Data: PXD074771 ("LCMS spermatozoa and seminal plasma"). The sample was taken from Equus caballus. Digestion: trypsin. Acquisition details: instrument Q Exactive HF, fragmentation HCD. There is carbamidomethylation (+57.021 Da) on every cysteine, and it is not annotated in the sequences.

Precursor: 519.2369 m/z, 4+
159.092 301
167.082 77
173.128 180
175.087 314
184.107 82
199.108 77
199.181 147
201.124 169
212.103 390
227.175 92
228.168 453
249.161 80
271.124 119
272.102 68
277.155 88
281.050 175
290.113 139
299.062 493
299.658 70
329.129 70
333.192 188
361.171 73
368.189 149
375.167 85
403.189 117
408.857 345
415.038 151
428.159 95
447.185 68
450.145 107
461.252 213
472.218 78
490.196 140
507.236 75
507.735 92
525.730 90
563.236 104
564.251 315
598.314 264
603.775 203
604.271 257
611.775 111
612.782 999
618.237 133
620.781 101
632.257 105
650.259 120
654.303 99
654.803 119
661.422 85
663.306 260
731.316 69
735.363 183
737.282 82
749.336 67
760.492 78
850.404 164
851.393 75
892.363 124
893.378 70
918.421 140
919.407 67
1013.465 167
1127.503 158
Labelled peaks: y2 +WK = 333.192; y4 +GA = 461.252; y5 +H = 598.314; y5 2+ = 299.658; y6 +H = 735.363; y6 2+ = 368.189; y7 +D = 850.404; y8 +Y = 1013.465; y8 2+ = 507.236; y9 +N = 1127.503; y9 2+ = 564.251; y10 2+ +P = 612.782; y10 3+ = 408.857; y11 2+ +T = 663.306; b2 +IS = 201.124; b4 +W[+15.9949]C = 563.236; b5 +S = 650.259; b6 +V = 749.336; y10-H2O 2+ = 603.775; y10-NH3 2+ = 604.271; y11-H2O 2+ = 654.303; y11-NH3 2+ = 654.803; b5-H2O = 632.257; b6-H2O = 731.316; a2 = 173.128; internal PN-CO = 184.107; internal TP = 199.108; internal PN = 212.103; internal SW[+15.9949]-H2O = 272.102; internal SW[+15.9949] = 290.113; internal PNY = 375.167; internal SW[+15.9949]C = 450.145; internal PNYD = 490.196; imm. W = 159.092; y8 2+ M+1 = 507.735
Call: ISW[+15.9949]CSVTPNYDHHGAWK - 0.85
Calculated mass: 2072.9163 Da
Mass error: +1.1 ppm
Share of listed intensity explained: 63%
Bond coverage: 12 of 16
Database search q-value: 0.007
Observed mass: 2072.918 Da